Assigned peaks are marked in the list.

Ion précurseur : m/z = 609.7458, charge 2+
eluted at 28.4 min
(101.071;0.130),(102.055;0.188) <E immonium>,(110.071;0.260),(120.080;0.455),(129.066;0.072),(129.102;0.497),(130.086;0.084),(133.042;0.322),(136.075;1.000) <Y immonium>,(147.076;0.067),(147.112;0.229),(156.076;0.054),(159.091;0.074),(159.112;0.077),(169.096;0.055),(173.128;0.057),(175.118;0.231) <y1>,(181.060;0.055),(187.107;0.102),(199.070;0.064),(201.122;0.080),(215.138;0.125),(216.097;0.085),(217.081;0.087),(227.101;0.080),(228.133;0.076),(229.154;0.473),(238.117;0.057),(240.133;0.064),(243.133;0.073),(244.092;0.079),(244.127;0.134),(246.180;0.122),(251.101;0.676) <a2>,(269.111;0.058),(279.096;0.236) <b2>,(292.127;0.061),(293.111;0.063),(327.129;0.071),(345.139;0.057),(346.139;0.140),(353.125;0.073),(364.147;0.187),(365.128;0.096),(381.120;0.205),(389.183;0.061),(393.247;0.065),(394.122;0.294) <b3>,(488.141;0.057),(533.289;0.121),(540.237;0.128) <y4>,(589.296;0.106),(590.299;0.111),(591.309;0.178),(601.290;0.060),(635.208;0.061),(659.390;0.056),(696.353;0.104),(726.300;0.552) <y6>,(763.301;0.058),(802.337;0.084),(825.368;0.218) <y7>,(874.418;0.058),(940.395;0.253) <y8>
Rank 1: DYDVGESYDR
Confidence: 99%
Competing matches: nothing close
Mods: none
Calculated mass: 1217.4837 Da
Precursor mass error: -5.4 ppm
Intensity explained: 37%
Bond coverage: 5 of 9
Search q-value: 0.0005
From protein: EF-hand domain-containing family member B-like (LOC116293404, A0A6P8HLR3)
Residues: 180-189
Precursor neutral mass: 1217.477 Da

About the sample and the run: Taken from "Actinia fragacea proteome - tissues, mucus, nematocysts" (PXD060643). Species sampled: Actinia fragacea. Proteome survey of the sea anemone Actinia fragacea, comparing the venomous nematocyst extract with four tissues (acrorhagi, tentacles, mesenteric filaments, column) and mucus secretion. Nematocysts were isolated from pooled tentacles of specimen batches, and tissues and mucus were dissected from three specimens, to catalogue toxins, antimicrobial peptides and other bioactive proteins. Recorded for this sample: extract: SDT buffer protein extract, trypsin digest. The protease used was trypsin. Data were collected with HCD fragmentation on Q Exactive HF.